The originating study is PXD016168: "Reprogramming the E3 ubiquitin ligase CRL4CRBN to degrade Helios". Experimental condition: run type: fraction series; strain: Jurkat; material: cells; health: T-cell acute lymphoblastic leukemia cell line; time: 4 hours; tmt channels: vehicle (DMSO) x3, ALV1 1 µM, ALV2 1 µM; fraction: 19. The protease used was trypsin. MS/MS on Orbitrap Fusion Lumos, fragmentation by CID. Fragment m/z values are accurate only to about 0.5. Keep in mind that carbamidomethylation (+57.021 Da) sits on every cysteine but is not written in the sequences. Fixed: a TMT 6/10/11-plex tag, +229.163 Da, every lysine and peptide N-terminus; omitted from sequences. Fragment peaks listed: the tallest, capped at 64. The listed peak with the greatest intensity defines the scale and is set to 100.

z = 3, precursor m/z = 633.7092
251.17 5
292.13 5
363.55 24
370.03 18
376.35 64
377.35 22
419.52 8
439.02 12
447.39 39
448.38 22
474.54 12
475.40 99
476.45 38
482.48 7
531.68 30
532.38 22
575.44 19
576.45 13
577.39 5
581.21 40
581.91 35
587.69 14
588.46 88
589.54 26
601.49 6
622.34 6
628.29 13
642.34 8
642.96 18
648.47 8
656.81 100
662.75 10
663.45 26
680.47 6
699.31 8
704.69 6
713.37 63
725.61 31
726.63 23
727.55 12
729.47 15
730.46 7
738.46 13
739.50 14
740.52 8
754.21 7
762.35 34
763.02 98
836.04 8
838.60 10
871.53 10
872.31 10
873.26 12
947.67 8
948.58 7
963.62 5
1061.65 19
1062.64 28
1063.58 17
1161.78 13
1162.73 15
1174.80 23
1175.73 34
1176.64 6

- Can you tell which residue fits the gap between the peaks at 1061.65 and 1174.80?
  Gap: 113.15 | Match: leucine or isoleucine (L/I) | Residue mass: 113.08

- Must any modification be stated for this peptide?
  No reportable modification.

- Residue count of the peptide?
  12 amino acid residues.

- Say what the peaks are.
  376.35 [y1 +K], 475.40 [y2 +V], 588.46 [y3 +I], 725.61 [y4 +H], 363.55 [y4^2], 838.60 [y5 +L], 601.49 [b3 +IEE], 729.47 [b4 +Q], 947.67 [b6 +FA], 474.54 [b6^2], 1061.65 [b7 +N], 531.68 [b7^2], 1174.80 [b8 +L], 656.81 [b9^2 +H], 713.37 [b10^2 +I], 762.35 [b11^2 +V], 377.35 [y1 iso1], 476.45 [y2 iso1], 589.54 [y3 iso1], 730.46 [b4 iso1]

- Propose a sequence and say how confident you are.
  IEEQFANLHIVK (confident, 99%)

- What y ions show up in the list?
  y1, y2, y3, y4 and y5.